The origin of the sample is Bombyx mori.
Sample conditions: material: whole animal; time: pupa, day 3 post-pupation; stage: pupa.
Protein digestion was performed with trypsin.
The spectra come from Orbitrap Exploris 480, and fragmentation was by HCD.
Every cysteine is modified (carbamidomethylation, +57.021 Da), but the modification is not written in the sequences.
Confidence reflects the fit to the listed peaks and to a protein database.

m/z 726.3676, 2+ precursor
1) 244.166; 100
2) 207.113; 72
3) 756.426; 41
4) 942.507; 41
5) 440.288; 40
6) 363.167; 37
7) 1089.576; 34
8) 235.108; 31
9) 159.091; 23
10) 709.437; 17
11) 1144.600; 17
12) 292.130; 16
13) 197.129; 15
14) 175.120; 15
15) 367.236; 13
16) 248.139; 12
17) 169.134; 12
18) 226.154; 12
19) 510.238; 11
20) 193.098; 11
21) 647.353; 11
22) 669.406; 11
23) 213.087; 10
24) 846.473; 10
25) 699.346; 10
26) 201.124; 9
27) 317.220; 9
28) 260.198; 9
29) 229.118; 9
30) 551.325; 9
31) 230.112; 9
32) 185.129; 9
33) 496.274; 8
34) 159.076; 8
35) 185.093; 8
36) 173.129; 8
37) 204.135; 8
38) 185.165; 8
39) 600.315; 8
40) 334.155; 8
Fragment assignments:
m/z 244.166: y2
m/z 440.288: y4
m/z 756.426: y7
m/z 942.507: y8
m/z 1089.576: y9
m/z 235.108: b2
m/z 363.167: b3
m/z 510.238: b4
m/z 226.154: y2-H2O
m/z 551.325: y5-NH3
m/z 600.315: y10-H2O 2+
m/z 207.113: a2
m/z 169.134: int PV-CO
m/z 197.129: int PV
m/z 292.130: int YQ
m/z 334.155: int FW
m/z 159.091: immonium W
Candidate: AYQFWSTQPVPK
Reliability: secure, 99%
Molecular formula: C70H98N16O18
Cleavages seen: 6 of 11
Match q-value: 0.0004
From protein: Glycylpeptide N-tetradecanoyltransferase (101735807, A0A8R2AJZ5)
Precursor neutral mass: 1450.721 Da